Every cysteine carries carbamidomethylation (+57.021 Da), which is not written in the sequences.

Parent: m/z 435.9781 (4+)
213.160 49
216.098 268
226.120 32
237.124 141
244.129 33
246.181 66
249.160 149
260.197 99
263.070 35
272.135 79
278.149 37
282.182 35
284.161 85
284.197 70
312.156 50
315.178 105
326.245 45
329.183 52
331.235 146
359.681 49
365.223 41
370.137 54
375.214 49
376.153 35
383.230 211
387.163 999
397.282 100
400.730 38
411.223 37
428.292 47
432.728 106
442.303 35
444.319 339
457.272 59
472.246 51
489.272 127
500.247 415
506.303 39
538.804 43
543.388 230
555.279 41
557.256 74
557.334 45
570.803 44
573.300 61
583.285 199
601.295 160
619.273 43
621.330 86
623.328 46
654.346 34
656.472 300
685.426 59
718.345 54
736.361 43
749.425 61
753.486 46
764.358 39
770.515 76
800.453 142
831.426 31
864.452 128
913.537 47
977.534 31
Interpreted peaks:
m/z 246.181: y2+ +VK
m/z 506.303: y4+ +M[+15.9949]L
m/z 621.330: y5+ +D
m/z 749.425: y6+ +K
m/z 375.214: y6++
m/z 864.452: y7+ +D
m/z 432.728: y7++
m/z 977.534: y8+ +L
m/z 489.272: y8++
m/z 570.803: y9++ +Y
m/z 272.135: b2+ +RD
m/z 387.163: b3+ +D
m/z 500.247: b4+ +L
m/z 601.295: b5+ +T
m/z 764.358: b6+ +Y
m/z 442.303: y4-CH4SO+
m/z 557.334: y5-CH4SO+
m/z 685.426: y6-CH4SO+
m/z 800.453: y7-CH4SO+
m/z 400.730: y7-CH4SO++
m/z 913.537: y8-CH4SO+
m/z 457.272: y8-CH4SO++
m/z 538.804: y9-CH4SO++
m/z 370.137: b3-NH3+
m/z 583.285: b5-H2O+
m/z 573.300: a5+
m/z 736.361: a6+
m/z 213.160: internal LV
m/z 244.129: internal DK
m/z 263.070: internal DM[+15.9949]
m/z 376.153: internal DM[+15.9949]L
Assignment: RDDLTYLDKDM[+15.9949]LVK, firm
Modified residues: oxidation on M11; Chemical formula: C75H125N19O26S; Error: +4.0 ppm; Intensity explained: 52%; Cleavages seen: 10 of 13; Measured neutral mass: 1739.883 Da; Residues the ladder does not order: R1-D2, M11-L12, V13-K14

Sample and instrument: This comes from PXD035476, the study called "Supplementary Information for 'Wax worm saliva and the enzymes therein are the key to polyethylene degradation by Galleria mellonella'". The sample analysed here came from Galleria mellonella. Sample conditions: material: saliva; time: larva; medium: beeswax. The protease used was trypsin. The mass spectrometer used for acquisition was Q Exactive HF.